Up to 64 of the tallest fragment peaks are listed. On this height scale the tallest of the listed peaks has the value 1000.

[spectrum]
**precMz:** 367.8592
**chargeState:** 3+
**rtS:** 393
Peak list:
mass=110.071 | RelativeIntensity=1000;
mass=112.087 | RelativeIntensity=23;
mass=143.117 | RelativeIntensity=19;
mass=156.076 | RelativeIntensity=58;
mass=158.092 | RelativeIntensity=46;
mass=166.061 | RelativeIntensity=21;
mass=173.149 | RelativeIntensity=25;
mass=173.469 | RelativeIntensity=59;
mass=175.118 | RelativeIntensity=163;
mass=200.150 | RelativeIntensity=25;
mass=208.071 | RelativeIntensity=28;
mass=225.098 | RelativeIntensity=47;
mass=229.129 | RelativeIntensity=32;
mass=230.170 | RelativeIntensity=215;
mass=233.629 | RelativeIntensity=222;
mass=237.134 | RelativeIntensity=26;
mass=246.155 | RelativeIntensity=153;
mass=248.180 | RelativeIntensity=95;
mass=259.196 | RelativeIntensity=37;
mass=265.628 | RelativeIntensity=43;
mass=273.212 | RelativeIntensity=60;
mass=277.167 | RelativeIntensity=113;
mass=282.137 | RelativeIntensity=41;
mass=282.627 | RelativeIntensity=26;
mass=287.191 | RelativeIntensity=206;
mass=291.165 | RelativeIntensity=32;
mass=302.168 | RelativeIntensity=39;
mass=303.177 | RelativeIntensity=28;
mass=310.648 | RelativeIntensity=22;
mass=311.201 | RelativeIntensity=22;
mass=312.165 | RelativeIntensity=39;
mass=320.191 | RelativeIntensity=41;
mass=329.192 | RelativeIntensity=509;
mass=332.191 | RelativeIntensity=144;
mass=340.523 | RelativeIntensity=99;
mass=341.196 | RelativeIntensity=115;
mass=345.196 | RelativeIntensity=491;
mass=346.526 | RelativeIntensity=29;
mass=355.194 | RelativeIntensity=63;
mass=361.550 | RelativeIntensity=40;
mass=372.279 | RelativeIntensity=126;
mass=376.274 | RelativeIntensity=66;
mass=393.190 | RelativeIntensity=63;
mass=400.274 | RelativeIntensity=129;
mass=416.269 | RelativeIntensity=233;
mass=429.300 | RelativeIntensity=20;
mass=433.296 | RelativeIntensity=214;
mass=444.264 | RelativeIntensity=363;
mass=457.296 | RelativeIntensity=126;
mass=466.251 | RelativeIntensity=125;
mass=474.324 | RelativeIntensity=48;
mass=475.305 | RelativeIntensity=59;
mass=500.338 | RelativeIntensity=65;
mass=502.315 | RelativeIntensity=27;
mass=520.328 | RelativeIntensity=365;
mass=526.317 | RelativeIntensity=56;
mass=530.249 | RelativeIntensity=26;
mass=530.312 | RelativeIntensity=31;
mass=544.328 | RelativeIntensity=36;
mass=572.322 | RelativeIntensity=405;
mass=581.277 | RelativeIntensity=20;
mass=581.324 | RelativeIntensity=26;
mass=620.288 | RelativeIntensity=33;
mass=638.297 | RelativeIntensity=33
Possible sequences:
1) (tmt)-GLGN(deam)HM(ox)AR: 99%
Molecular formula: C42[13C]4H77N14[15N]O14S; Precursor error: -3.8 ppm; Cleavages seen: 7 of 7; Protein match: Uncharacterized protein (CTHT_0044120, G0S908); Position in protein: 96-103; Species: Chaetomium thermophilum; Measured neutral mass: 1100.556 Da; Residues the ladder does not order: none
Assignments: immonium H (110.071) | immonium R-NH3 (112.087) | y1-NH3 (158.092) | y1 (175.118) | y2-NH3 (229.129) | intact tag (230.170) | y4-CH4SO²⁺ (233.629) | y2 (246.155) | a1 (259.196) | y4²⁺ (265.628) | b1 (287.191) | y3-CH4SO (329.192) | p-CH4SO³⁺ (346.526) | b5²⁺ (355.194) | a2 (372.279) | y3 (393.190) | b2 (400.274) | a3 (429.300) | b3 (457.296) | y4-CH4SO (466.251) | y4 (530.249) | a4 (544.328) | b4 (572.322) | y5-CH4SO (581.277) | y6-CH4SO (638.297)

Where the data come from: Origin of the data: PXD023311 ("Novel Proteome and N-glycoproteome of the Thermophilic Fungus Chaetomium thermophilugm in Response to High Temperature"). The sample under study is from Thermochaetoides thermophila. The proteins had been digested by trypsin. Mass spectrometer Q Exactive Plus, fragmentation HCD.